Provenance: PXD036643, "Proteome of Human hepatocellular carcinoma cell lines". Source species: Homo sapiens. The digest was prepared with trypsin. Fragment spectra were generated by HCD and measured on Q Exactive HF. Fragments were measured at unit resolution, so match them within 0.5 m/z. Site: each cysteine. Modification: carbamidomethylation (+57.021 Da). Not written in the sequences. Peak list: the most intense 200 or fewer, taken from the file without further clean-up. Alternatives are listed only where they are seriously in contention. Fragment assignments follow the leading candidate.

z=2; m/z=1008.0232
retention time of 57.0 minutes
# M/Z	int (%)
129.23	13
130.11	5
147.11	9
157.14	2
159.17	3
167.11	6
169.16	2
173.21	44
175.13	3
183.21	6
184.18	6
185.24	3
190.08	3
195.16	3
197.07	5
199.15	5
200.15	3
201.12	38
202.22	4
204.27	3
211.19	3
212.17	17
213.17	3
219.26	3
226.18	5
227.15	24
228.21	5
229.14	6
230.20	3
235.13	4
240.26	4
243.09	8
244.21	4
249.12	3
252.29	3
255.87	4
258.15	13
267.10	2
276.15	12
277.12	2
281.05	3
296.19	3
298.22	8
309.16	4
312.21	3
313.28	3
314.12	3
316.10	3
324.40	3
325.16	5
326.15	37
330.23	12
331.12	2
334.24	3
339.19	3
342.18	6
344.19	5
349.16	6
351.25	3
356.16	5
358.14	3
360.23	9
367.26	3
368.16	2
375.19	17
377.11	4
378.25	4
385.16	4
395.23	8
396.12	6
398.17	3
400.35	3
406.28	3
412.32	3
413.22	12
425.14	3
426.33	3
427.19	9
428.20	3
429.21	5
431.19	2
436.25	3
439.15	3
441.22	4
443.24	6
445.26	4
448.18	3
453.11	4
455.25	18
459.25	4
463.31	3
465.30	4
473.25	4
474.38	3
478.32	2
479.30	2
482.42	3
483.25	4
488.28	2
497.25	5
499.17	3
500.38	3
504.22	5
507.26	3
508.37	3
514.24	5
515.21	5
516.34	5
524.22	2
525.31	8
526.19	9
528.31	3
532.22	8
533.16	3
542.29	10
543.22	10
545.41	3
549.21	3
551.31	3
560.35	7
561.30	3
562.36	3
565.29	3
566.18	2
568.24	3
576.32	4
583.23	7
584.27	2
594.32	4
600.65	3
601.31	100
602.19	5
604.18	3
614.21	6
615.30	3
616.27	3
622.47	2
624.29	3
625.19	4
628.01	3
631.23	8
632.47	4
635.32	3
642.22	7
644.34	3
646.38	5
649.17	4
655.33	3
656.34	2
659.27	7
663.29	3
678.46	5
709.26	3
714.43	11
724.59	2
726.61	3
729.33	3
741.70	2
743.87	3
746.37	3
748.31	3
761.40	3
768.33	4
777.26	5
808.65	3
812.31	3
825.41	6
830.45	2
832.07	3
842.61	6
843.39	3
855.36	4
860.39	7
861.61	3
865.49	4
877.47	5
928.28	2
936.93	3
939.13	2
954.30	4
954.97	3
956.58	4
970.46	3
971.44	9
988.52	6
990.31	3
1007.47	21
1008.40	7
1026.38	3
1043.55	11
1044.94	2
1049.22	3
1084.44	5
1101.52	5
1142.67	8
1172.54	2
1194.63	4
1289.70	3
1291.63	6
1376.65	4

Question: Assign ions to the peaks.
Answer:
mz,ion
147.11,y1
276.15,y2
375.19,y3
504.22,y4
601.31,y5
714.43,y6
956.58,y8
1043.55,y9
1142.67,y10
1289.70,y11
201.12,b2
525.31,b5
129.23,y1-18
258.15,y2-18
296.19,b3-18
507.26,b5-18
508.37,b5-17
173.21,a2
602.19,y5 isotope

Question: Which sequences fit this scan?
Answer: TVIPNNSFVSNQIPEVEK (confident, 99%)

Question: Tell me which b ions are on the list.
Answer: b2 and b5.

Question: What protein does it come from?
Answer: Putative ATP-dependent RNA helicase DHX57 (DHX57, Q6P158), residues 456 to 473.

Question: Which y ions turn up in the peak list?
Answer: y1, y2, y3, y4, y5, y6, y8, y9, y10 and y11.